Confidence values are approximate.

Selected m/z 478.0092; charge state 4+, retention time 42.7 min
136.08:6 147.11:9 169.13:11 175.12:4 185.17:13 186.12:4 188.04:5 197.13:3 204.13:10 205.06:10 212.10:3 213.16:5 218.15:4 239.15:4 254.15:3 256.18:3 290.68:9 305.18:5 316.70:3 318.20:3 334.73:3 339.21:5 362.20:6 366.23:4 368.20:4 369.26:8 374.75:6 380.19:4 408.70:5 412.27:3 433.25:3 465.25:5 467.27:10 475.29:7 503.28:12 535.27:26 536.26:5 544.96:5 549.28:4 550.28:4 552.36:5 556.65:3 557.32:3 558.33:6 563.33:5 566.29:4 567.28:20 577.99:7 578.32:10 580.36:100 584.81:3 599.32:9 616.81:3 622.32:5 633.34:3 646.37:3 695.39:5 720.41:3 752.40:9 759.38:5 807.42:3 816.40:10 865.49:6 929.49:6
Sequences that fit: {"IVRPNPVGM[+15.9949]LGHM[+15.9949]LGTGK": "99%"}
PTMs: oxidation on M9 and oxidation on M13; Elemental formula: C82H141N25O23S2; Error: +0.2 ppm; Backbone bonds with an ion: 15 of 17; From protein: Uncharacterized protein (Esi_0143_0009, D7FKB3); Protein positions: 152-169; Taxon: Ectocarpus siliculosus
Fragment assignments: 147.11 -> y1 | 169.13 -> PV-CO internal | 185.17 -> a2 | 186.12 -> y2-H2O | 197.13 -> PV internal | 204.13 -> y2 | 205.06 -> GM[+15.9949] internal | 212.10 -> PN internal | 213.16 -> b2 | 254.15 -> PVG internal | 256.18 -> VR internal | 290.68 -> b5 2+ | 305.18 -> y3 | 339.21 -> b6 2+ | 362.20 -> y4 | 368.20 -> RPN internal | 369.26 -> b3 | 380.19 -> y7 2+ | 408.70 -> y8 2+ | 433.25 -> y9-CH4SO 2+ | 465.25 -> y9 2+ | 467.27 -> VRPN internal | 475.29 -> y5 | 535.27 -> y11-CH4SO 2+ | 552.36 -> a5 | 563.33 -> b5-NH3 | 566.29 -> y16 3+ | 567.28 -> y11 2+ | 580.36 -> b5 | 584.81 -> y12-CH4SO 2+ | 599.32 -> y17 3+ | 616.81 -> y12 2+ | 622.32 -> y6 | 752.40 -> y8-CH4SO | 759.38 -> y7 | 816.40 -> y8 | 865.49 -> y9-CH4SO | 929.49 -> y9

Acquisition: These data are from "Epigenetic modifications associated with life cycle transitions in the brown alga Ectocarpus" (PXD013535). Biological source: Ectocarpus siliculosus. Recorded for this sample: strain: Ec32; material: histones from isolated nuclei; extract: acid-extracted histones, SDS-PAGE gel band, protease digest. For digestion, trypsin was used. How were the spectra acquired? On Q Exactive HF-X, using HCD.